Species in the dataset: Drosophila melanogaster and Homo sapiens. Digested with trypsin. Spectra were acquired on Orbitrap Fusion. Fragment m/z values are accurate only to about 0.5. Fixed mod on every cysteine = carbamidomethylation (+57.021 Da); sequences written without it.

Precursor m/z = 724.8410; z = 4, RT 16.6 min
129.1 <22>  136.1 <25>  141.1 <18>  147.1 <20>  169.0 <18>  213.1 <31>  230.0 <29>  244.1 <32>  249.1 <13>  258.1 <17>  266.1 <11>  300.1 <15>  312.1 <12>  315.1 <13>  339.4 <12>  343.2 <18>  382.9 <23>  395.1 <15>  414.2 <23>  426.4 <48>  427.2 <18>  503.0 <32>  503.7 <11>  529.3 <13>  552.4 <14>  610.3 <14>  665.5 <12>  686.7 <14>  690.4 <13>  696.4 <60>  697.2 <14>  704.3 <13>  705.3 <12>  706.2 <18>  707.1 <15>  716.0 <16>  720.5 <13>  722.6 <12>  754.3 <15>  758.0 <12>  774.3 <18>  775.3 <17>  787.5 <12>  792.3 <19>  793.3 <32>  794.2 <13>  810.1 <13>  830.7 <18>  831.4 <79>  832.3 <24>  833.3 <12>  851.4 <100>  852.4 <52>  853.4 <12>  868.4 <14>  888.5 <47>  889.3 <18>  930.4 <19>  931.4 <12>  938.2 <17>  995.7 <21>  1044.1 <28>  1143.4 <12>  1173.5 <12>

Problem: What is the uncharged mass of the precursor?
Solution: It is 2895.335 Da, since (m/z − 1.00728) × 4 gives that value.

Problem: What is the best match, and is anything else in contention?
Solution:
- QHKDTLSPDVDSEDADYEPPKDAPVK: secure

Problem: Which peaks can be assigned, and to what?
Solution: y1-18 129.1 | Imm-Y 136.1 | y1 147.1 | b2-17 249.1 | b2 266.1 | y3 343.2 | y4 414.2 | y8^2 426.4 | y5 529.3 | b5 610.3 | y12^2 665.5 | y19^3 696.4 | b6-17 706.2 | p-18^4 720.5 | y7 754.3 | y14^2 787.5 | b7-18 792.3 | b7-17 793.3 | b7-17 M+1 794.2 | y15^2 831.4 | y8 851.4 | y8 M+1 852.4 | b16-18^2 868.4 | y16^2 888.5 | y17^2 938.2 | y18^2 995.7 | y19^2 1044.1 | y10 1143.4

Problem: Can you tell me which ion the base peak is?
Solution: Ion: y8. m/z: 851.4. Corresponds to the last 8 residues (PPKDAPVK), charge 1+.

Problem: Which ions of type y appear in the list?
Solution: y1, y3, y4, y5, y7, y8, y10, y12, y14, y15, y16, y17, y18 and y19.